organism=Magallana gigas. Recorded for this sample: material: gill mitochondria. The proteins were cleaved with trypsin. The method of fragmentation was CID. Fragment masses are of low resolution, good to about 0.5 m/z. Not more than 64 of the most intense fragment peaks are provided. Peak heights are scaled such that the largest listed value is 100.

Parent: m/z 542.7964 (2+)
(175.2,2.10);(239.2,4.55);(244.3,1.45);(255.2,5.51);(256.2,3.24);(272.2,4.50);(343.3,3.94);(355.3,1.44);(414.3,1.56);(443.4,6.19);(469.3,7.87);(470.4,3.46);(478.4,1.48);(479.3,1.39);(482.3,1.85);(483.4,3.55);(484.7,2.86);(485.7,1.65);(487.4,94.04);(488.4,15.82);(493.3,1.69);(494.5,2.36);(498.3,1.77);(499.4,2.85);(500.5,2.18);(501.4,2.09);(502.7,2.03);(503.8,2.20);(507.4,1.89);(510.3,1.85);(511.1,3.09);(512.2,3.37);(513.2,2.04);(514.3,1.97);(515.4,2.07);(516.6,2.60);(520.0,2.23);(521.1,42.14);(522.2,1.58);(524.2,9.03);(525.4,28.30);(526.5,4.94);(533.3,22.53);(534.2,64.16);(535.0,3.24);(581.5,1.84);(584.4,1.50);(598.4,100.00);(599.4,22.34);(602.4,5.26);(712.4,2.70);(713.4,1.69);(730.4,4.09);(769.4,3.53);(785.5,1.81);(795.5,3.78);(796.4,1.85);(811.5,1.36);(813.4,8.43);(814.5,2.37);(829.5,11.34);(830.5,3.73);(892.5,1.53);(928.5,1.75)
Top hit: VRVQDGGTPR
Confidence in the match: high
Close rivals: none
Mods: none; Elemental formula: C44H77N17O15; Monoisotopic mass: 1083.5785 Da; Cleavages seen: 6 of 9; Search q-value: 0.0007; Order taken from the database: V1-R2, G6-T8
Fragment assignments: y1 175.2; y2 272.2; y5 487.4; y6 602.4; y7 730.4; y8 829.5; b2 256.2; b4 483.4; b5 598.4; b8 813.4; y2-NH3 255.2; y5-H2O 469.3; b2-NH3 239.2; b8-H2O 795.5; prec-H2O++ 534.2; y5 isotope 488.4; b5 isotope 599.4; b8 isotope 814.5; y8 isotope 830.5